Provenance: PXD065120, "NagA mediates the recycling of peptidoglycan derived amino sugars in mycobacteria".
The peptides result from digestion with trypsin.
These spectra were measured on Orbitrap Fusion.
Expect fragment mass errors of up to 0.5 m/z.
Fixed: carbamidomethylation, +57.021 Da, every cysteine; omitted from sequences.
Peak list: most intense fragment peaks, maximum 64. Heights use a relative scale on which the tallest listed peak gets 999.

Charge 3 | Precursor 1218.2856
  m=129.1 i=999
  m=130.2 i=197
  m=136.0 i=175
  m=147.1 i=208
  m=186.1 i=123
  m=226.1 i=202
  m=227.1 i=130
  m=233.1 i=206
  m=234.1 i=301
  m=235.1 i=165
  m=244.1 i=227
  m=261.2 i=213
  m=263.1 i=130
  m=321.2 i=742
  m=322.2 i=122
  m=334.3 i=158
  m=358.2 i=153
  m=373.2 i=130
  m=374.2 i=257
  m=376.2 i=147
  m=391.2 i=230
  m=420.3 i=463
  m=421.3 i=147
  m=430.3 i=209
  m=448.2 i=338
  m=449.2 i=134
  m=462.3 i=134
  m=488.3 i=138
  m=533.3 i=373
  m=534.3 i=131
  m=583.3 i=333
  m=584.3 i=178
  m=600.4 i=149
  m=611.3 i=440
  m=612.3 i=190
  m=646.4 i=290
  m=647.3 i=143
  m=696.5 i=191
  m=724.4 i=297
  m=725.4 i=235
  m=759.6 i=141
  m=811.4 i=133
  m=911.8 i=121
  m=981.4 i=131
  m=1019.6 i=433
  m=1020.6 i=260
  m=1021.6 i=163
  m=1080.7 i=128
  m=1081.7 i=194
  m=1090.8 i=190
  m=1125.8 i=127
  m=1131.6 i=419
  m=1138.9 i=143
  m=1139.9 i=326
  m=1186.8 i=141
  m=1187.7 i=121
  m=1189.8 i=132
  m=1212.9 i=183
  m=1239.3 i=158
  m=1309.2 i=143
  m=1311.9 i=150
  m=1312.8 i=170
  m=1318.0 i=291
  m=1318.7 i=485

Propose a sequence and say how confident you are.
FDKGYISGYFVTDAERQEAVLEDPYILLVSSK (confidence 99%)

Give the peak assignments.
129.1 y1-H2O | 321.2 y3 | 420.3 y4 | 611.3 b5 | 1019.6 y9 | 533.3 y5 | 448.2 b4 | 234.1 y2 | 724.4 b6 | 1318.0 b23 2+ | 646.4 y6 | 1020.6 y9 13C | 374.2 b3-NH3 | 391.2 b3 | 430.3 b4-H2O | 147.1 y1 | 612.3 b5 13C | 136.0 immonium Y | 1311.9 y23 2+ | 421.3 y4 13C | 647.3 y6 13C | 1138.9 b20 2+ | 759.6 y7 | 1186.8 b21-H2O 2+ | 449.2 b4 13C | 811.4 b7 | 534.3 y5 13C | 373.2 b3-H2O | 263.1 b2 | 1080.7 y19 2+ or b19-H2O 2+

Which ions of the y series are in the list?
y1, y2, y3, y4, y5, y6, y7, y9 and y23.

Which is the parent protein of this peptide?
Chaperonin GroEL 2 (groEL2, A0QQU5), residues 193 to 224.

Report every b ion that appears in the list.
b2, b3, b4, b5, b6, b7, b20 and b23.

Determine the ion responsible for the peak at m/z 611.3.
That's b5 at m/z 611.3, in other words the first 5 residues (FDKGY), charge 1+.